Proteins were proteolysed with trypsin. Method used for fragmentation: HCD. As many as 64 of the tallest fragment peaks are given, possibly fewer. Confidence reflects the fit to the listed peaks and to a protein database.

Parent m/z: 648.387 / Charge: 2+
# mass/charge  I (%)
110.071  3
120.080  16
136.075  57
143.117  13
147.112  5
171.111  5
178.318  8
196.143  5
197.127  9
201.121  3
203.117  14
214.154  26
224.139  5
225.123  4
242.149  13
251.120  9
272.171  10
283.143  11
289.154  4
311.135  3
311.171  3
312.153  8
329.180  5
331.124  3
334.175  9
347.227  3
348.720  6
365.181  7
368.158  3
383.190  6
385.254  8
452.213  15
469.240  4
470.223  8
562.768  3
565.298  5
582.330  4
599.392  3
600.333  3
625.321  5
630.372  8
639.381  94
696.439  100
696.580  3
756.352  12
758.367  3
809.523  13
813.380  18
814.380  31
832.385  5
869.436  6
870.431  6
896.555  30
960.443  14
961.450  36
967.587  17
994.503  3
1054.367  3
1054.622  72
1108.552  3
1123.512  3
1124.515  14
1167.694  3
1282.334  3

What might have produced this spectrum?
QLSASLPTILPR
Confidence in the match: 99%

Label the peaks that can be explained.
201.121 internal LS
214.154 a2+
224.139 b2-H2O+
225.123 b2-NH3+
242.149 b2+
272.171 y2+
311.171 b3-H2O+
312.153 b3-NH3+
329.180 b3+
348.720 y6++
383.190 b4-NH3+
385.254 y3+
469.240 b5-H2O+
470.223 b5-NH3+
582.330 b6-H2O+
599.392 y5+
600.333 b6+
639.381 p-H2O++
696.439 y6+
809.523 y7+
896.555 y8+
967.587 y9+
1054.622 y10+
1167.694 y11+